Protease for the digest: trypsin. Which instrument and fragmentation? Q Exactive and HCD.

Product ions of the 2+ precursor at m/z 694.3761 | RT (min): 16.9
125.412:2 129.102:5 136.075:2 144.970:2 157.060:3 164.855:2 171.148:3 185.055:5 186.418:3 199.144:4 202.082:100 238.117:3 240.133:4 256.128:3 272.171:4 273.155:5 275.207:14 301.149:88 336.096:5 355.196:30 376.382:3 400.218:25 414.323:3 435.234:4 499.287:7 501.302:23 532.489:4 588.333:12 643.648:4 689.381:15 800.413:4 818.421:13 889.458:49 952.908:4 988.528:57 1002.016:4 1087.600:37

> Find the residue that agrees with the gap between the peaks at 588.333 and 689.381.
That is a gap of 101.048, so it matches threonine (T) (residue mass 101.048).

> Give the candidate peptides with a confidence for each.
SNVVVAETSPEKK - very high

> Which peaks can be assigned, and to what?
- y(2), 275.207
- y(4), 501.302
- y(5), 588.333
- y(6), 689.381
- y(7), 818.421
- y(8), 889.458
- y(9), 988.528
- y(10), 1087.600
- b(2), 202.082
- b(3), 301.149
- b(4), 400.218
- b(5), 499.287
- b(8), 800.413
- y(1)-H2O, 129.102
- b(2)-NH3, 185.055
- a(3), 273.155
- internal-VV-CO, 171.148
- internal-VV, 199.144
- internal-PEK, 355.196

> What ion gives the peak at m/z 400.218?
Identity of m/z 400.218: b(4) - the first 4 residues (SNVV), charge 1+.